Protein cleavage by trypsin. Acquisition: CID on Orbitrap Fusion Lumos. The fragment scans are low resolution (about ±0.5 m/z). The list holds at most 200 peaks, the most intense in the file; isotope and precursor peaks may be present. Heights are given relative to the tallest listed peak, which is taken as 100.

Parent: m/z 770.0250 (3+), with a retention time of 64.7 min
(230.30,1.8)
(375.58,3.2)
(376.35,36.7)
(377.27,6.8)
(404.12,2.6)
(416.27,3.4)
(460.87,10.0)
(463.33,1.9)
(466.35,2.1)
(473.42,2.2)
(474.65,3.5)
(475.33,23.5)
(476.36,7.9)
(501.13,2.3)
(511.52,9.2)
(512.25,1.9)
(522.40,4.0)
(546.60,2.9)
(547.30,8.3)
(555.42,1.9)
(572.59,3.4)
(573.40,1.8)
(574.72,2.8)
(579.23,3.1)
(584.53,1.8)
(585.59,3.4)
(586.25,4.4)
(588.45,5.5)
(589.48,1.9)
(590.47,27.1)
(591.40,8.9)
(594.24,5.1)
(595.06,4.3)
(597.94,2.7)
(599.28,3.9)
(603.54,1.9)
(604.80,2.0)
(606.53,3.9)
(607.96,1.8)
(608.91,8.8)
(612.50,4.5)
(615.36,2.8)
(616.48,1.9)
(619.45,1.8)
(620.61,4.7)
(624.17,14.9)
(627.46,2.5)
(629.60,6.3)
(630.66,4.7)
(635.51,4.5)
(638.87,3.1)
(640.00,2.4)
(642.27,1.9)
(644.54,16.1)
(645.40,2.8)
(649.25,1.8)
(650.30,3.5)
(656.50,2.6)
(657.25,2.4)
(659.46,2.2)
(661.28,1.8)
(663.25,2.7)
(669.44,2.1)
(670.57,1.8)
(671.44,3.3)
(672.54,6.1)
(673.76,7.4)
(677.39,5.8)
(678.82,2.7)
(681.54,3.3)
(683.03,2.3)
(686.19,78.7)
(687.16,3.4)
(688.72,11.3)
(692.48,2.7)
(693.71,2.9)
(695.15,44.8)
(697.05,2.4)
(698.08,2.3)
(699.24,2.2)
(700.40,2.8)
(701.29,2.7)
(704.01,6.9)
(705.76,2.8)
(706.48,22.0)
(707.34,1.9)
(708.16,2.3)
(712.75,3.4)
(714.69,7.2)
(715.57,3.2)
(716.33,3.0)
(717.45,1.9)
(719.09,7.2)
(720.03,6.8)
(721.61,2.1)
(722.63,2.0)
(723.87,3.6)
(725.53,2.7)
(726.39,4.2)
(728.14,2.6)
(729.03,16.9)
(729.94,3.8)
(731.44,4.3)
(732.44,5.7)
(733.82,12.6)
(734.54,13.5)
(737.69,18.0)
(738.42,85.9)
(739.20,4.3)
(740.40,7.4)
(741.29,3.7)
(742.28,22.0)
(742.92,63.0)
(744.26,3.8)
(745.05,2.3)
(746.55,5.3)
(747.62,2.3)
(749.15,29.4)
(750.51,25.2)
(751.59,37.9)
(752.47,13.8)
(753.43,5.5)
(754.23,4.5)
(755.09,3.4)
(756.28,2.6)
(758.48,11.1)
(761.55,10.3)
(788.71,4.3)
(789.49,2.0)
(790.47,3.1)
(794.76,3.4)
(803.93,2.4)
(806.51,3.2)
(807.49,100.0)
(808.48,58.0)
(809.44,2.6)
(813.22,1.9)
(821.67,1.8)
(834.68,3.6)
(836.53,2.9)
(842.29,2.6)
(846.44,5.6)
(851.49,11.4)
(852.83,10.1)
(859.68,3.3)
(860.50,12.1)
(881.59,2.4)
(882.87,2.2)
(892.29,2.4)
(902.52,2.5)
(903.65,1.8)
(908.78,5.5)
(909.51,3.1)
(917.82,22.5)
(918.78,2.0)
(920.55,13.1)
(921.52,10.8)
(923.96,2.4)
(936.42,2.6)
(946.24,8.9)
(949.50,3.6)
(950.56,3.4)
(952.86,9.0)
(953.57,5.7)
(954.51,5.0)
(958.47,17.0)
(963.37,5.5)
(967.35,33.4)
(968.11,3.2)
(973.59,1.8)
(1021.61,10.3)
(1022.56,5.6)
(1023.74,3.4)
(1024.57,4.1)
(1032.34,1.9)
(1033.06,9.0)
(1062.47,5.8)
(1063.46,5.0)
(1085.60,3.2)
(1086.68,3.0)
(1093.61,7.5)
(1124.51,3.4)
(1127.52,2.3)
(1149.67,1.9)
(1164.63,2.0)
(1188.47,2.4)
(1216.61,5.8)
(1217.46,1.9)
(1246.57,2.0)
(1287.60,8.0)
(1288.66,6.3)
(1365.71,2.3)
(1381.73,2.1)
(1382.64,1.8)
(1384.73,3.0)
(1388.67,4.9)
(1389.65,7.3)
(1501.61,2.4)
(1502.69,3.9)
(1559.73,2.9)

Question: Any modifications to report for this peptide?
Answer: Yes, this peptide carries carbamidomethylation on C3, carbamidomethylation on C6, carbamidomethylation on C8, carbamidomethylation on C15 and a TMT 6/10/11-plex tag on K18.

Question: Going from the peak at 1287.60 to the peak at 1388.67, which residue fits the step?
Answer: The spacing of 101.07 matches threonine (T), whose residue mass is 101.05.

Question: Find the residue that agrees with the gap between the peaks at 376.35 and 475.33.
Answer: A difference of 98.98 is observed; it matches valine (V), residue mass 99.07.

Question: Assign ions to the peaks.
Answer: y1 (376.35); y2 (475.33); y3 (590.47); y4 (750.51); y5 (807.49); y6 (920.55); y6++ (460.87); y7 (1021.61); y7++ (511.52); y9 (1149.67); y10++ (624.17); y13++ (852.83); y15++ (952.86); y16+++ (688.72); b8 (1062.47); b10 (1216.61); b10++ (608.91); b11 (1287.60); b11++ (644.54); b12 (1388.67); b12++ (695.15); b13 (1501.61); b13++ (751.59); b16++ (917.82); b17++ (967.35); b13-H2O++ (742.28); y2 isotope (476.36); y3 isotope (591.40); y5 isotope (808.48); y7 isotope (1022.56); b10 isotope (1217.46); b11 isotope (1288.66)

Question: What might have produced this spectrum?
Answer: LMC[Carbamidomethyl]SLC[Carbamidomethyl]HC[Carbamidomethyl]PGATIGC[Carbamidomethyl]DVK[TMT6plex] 99%

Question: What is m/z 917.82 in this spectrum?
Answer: The peak at m/z 917.82 is the ion b16++, which here means the first 16 residues (LMCSLCHCPGATIGCD), charge 2+.